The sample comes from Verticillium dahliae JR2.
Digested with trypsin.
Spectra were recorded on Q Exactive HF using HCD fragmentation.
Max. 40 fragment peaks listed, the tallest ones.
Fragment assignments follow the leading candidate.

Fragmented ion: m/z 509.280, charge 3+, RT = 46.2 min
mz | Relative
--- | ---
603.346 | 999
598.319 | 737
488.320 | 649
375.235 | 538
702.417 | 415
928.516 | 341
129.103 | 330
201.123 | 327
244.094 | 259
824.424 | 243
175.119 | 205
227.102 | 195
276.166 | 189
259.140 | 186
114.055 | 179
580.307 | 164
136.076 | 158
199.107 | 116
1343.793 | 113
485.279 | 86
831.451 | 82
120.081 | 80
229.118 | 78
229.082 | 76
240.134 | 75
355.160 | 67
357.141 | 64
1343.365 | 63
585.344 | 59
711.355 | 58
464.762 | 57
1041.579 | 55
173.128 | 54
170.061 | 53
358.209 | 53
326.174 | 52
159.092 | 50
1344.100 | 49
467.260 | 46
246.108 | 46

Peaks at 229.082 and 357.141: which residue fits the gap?
Gap of 128.059 observed, consistent with residue mass 128.059 for glutamine (Q).

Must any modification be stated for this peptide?
Yes, modified as follows: acetylation on the N-terminus.

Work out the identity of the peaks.
| m/z | ion |
|---|---|
| 175.119 | y1 |
| 276.166 | y2 |
| 375.235 | y3 |
| 488.320 | y4 |
| 603.346 | y5 |
| 702.417 | y6 |
| 831.451 | y7 |
| 928.516 | y8 |
| 464.762 | y8²⁺ |
| 1041.579 | y9 |
| 585.344 | y10²⁺ |
| 114.055 | b1 |
| 229.082 | b2 |
| 357.141 | b3 |
| 598.319 | b5 |
| 824.424 | b7 |
| 259.140 | y2-NH3 |
| 358.209 | y3-NH3 |
| 580.307 | b5-H2O |
| 173.128 | int VT-CO |
| 199.107 | int PE-CO |
| 201.123 | int VT |
| 227.102 | int PE |
| 229.118 | int EV |
| 244.094 | int DQ |
| 326.174 | int PEV |

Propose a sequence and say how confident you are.
#1 [+42.0106]-ADQKLPEVDLVTR, 0.99